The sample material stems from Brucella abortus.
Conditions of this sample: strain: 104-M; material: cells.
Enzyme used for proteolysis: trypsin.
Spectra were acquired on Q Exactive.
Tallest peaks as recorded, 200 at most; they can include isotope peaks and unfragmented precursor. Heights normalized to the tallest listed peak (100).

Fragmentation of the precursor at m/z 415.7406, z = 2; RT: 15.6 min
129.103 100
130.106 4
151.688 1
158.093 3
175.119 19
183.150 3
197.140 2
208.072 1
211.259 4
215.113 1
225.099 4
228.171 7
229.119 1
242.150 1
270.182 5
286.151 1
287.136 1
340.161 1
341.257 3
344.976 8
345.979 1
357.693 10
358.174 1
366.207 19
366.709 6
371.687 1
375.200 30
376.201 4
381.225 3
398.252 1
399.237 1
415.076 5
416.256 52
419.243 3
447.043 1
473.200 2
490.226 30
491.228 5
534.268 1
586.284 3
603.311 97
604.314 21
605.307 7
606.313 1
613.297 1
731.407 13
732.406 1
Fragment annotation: 175.119 [y1]; 375.200 [y3]; 490.226 [y4]; 603.311 [y5]; 731.407 [y6]; 366.207 [y6 2+]; 228.171 [b2]; 341.257 [b3]; 158.093 [y1-NH3]; 286.151 [y2-H2O]; 287.136 [y2-NH3]; 358.174 [y3-NH3]; 473.200 [y4-NH3]; 586.284 [y5-NH3]; 357.693 [y6-NH3 2+]; 229.119 [LD internal]; 366.709 [y6 2+ iso1]; 376.201 [y3 iso1]; 491.228 [y4 iso1]; 604.314 [y5 iso1]; 732.406 [y6 iso1]
Call: VKLDAER (firm)
Chemical formula: C35H63N11O12 | Theoretical neutral mass: 829.4658 Da | Matched intensity: 57% | Bonds covered: 5 of 6 | From protein: Small ribosomal subunit protein bS16 (rpsP, Q57B65) | Location: 51-57 | Taxon: Brucella abortus | Precursor neutral mass: 829.467 Da